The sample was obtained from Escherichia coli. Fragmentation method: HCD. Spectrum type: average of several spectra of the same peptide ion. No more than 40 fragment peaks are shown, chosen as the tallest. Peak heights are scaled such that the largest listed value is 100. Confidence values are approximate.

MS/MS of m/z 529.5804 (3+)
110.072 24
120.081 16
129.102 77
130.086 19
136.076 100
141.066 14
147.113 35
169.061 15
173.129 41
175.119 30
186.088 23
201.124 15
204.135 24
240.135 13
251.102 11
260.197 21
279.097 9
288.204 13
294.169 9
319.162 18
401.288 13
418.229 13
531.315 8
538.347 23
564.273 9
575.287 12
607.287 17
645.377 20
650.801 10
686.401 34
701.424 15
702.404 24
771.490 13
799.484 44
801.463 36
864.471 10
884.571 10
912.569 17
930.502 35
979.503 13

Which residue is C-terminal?
Arginine [R].

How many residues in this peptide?
Its length is 13 residues.

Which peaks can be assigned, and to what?
136.076 (imm. Y) | 175.119 (y1) | 110.072 (imm. H) | 186.088 (b2) | 538.347 (y4) | 607.287 (y9^2+) | 169.061 (b2-NH3) | 401.288 (y3) | 288.204 (y2) | 979.503 (y7) | 575.287 (y9-CH4SO^2+) | 650.801 (y10^2+) | 864.471 (y6)

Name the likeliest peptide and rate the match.
ANTSSM[Oxidation]DYYHLLR [0.99]